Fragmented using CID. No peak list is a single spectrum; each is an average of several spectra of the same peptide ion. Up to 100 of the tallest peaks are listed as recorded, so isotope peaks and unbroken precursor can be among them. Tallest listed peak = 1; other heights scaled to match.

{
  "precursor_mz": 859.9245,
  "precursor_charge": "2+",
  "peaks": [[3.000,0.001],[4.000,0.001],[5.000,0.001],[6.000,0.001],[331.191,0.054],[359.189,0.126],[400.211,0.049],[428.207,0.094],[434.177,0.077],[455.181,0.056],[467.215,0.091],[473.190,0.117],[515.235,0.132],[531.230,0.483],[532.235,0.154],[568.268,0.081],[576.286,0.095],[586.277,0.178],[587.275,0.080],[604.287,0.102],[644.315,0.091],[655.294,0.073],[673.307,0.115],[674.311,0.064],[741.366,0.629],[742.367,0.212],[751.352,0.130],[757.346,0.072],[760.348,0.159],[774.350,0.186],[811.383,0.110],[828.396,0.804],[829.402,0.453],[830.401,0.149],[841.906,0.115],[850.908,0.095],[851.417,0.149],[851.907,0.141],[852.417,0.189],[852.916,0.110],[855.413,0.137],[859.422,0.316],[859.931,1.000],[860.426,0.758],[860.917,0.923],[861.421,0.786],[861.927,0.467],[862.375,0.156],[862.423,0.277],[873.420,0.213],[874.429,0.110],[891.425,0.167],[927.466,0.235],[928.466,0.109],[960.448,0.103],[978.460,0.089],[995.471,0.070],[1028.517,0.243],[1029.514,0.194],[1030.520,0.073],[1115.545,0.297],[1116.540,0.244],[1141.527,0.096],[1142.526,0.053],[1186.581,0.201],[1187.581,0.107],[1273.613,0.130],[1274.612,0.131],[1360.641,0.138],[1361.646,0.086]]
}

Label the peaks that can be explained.
434.177 (y_3) | 531.230 (y_4) | 644.315 (y_5) | 741.366 (y_6) | 828.396 (y_7) | 927.466 (y_8) | 1028.517 (y_9) | 1115.545 (y_10) | 1186.581 (y_11) | 1273.613 (y_12) | 1360.641 (y_13) | 359.189 (b_4) | 604.287 (b_7) | 891.425 (b_10) | 978.460 (b_11) | 428.207 (b_5-H2O) | 515.235 (b_6-H2O) | 586.277 (b_7-H2O) | 673.307 (b_8-H2O) | 774.350 (b_9-H2O) | 873.420 (b_10-H2O) | 960.448 (b_11-H2O) | 331.191 (a_4) | 576.286 (a_7) | 850.908 (precursor-H2O^2+) | 532.235 (y_4 13C) | 587.275 (b_7-H2O 13C) | 674.311 (b_8-H2O 13C) | 742.367 (y_6 13C) | 829.402 (y_7 13C) | 830.401 (y_7 13C2) | 851.417 (precursor-H2O^2+ 13C) | 851.907 (precursor-H2O^2+ 13C2) | 852.417 (precursor-H2O^2+ 13C3) | 874.429 (b_10-H2O 13C) | 928.466 (y_8 13C) | 1029.514 (y_9 13C) | 1030.520 (y_9 13C2) | 1116.540 (y_10 13C) | 1187.581 (y_11 13C) | 1274.612 (y_12 13C) | 1361.646 (y_13 13C)

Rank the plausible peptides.
1. ISSASSASTVSPLPHMF	99%

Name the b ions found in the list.
b4, b7, b10 and b11.